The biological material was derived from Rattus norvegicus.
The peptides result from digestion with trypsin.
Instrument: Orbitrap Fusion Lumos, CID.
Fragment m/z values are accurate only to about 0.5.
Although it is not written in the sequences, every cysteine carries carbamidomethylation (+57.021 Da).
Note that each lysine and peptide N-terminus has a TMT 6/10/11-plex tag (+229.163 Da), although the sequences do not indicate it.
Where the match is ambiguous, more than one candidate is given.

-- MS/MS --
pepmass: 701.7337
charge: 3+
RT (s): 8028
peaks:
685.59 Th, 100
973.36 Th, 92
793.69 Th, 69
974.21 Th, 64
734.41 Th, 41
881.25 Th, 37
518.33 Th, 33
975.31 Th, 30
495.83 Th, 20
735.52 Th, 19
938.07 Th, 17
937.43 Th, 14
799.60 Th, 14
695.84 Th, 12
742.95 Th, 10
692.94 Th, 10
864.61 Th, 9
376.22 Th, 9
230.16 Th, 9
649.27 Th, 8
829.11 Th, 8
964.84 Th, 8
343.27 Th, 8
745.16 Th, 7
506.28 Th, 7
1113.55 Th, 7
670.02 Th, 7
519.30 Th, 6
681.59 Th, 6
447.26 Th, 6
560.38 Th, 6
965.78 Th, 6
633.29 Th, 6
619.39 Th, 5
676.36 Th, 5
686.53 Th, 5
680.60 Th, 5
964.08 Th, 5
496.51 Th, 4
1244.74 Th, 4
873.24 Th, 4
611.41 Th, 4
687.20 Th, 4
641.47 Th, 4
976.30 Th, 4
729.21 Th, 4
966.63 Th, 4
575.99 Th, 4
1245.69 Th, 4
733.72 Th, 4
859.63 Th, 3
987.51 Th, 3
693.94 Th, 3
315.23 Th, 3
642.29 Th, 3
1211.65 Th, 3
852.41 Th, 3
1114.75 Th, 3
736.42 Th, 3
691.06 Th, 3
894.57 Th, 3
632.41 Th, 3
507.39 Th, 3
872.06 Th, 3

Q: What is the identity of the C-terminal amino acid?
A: The residue is lysine (K).

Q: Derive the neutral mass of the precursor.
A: 2102.179 Da; that is (m/z − 1.00728) times 3.

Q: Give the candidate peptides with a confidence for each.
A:
- LYIDSYEKDAAK, almost certain

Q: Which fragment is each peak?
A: y8++ at 685.59; b9++ at 793.69; b4 at 734.41; y11++ at 881.25; y3 at 518.33; y5++ or y9+++ at 495.83; b4 iso1 at 735.52; y10++ at 799.60; p-H2O+++ at 695.84; y9++ at 742.95; b11++ at 864.61; y1 at 376.22; b10++ at 829.11; b1 at 343.27; b2 at 506.28; b7 at 1113.55; y3 iso1 at 519.30; y2 at 447.26; y6++ at 560.38; b3 at 619.39; a1 at 315.23; b7 iso1 at 1114.75; b2 iso1 at 507.39

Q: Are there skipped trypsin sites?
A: 1 altogether: after K8.